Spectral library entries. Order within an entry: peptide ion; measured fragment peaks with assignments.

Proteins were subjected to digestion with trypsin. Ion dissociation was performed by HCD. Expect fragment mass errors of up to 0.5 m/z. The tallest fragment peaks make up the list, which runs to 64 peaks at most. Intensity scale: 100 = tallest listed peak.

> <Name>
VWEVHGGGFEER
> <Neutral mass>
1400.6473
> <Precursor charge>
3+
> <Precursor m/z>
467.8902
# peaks
> mz 127.1 abund 30
> mz 129.2 abund 48
> mz 130.2 abund 29
> mz 136.2 abund 20
> mz 147.1 abund 20
> mz 159.1 abund 21 immonium W
> mz 169.2 abund 17
> mz 175.1 abund 54 y1
> mz 185.2 abund 25
> mz 186.2 abund 16
> mz 187.2 abund 24
> mz 197.2 abund 17
> mz 201.2 abund 24
> mz 216.2 abund 19
> mz 217.2 abund 16
> mz 227.2 abund 22
> mz 237.2 abund 24
> mz 244.1 abund 17
> mz 252.2 abund 16
> mz 258.2 abund 26 a2
> mz 279.3 abund 15
> mz 288.2 abund 15
> mz 290.2 abund 24
> mz 292.4 abund 15
> mz 304.2 abund 22 y2
> mz 313.2 abund 15
> mz 316.3 abund 16
> mz 322.3 abund 15
> mz 344.2 abund 20
> mz 345.3 abund 18
> mz 347.0 abund 27
> mz 359.2 abund 23
> mz 368.2 abund 15
> mz 375.6 abund 18
> mz 394.4 abund 15
> mz 395.4 abund 15
> mz 396.3 abund 14
> mz 402.7 abund 16
> mz 406.1 abund 30
> mz 411.4 abund 16
> mz 413.2 abund 15
> mz 421.4 abund 26
> mz 423.3 abund 21
> mz 425.3 abund 15
> mz 427.5 abund 26
> mz 432.4 abund 49
> mz 438.8 abund 27
> mz 444.8 abund 25 y8^2
> mz 446.0 abund 19
> mz 449.4 abund 16
> mz 450.3 abund 100
> mz 451.2 abund 25
> mz 459.3 abund 24
> mz 513.0 abund 18
> mz 541.4 abund 16
> mz 542.4 abund 16
> mz 652.2 abund 22
> mz 694.5 abund 16 y6
> mz 708.4 abund 20 b6
> mz 751.5 abund 53 y7
> mz 752.4 abund 19 y7 M+1
> mz 821.6 abund 16
> mz 822.6 abund 20 b8
> mz 889.5 abund 19
//
Probability correct: 98%